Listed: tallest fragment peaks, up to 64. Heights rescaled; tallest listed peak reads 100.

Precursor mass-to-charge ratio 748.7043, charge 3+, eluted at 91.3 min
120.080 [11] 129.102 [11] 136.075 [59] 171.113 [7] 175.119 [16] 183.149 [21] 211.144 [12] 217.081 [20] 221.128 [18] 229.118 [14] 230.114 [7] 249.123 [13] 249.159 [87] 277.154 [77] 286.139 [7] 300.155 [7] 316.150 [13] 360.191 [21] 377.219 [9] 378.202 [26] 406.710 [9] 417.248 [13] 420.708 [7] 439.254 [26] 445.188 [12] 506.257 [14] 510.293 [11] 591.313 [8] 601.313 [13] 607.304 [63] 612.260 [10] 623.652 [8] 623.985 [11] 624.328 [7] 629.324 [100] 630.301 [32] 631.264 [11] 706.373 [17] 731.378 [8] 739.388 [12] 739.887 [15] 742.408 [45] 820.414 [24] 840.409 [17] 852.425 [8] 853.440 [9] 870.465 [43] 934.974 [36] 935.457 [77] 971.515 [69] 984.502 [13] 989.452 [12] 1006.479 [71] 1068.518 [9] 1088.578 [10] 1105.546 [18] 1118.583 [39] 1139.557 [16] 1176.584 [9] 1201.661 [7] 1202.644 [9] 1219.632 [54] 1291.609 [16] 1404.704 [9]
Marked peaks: {"175.119": "y1", "217.081": "b2", "286.139": "internal VEG", "300.155": "internal IDA", "316.150": "b3", "360.191": "y3-NH3", "439.254": "internal PIID", "445.188": "b4", "506.257": "y4", "510.293": "internal PIIDA", "607.304": "y5", "612.260": "b6-H2O", "706.373": "y6", "820.414": "y7", "840.409": "b8", "989.452": "y9-NH3", "1006.479": "y9", "1068.518": "b10", "1105.546": "y10", "1139.557": "b11", "1176.584": "y11", "1291.609": "y12", "1404.704": "y13"}
Likeliest peptide: TDVEGQPIIDAVADNVTETTR
ID confidence: confident, 99%
Alternative assignments: none
PTMs: none
Molecular formula: C93H154N26O38
Calculated mass: 2243.0917 Da
Bonds covered: 13 of 20
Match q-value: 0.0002
From protein: Multifunctional fusion protein (lpxC, A0A412PAC7)

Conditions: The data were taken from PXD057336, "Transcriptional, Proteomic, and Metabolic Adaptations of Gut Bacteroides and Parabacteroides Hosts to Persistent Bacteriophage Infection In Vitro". Protease: trypsin. Instrument and fragmentation method: Orbitrap Exploris 480, HCD.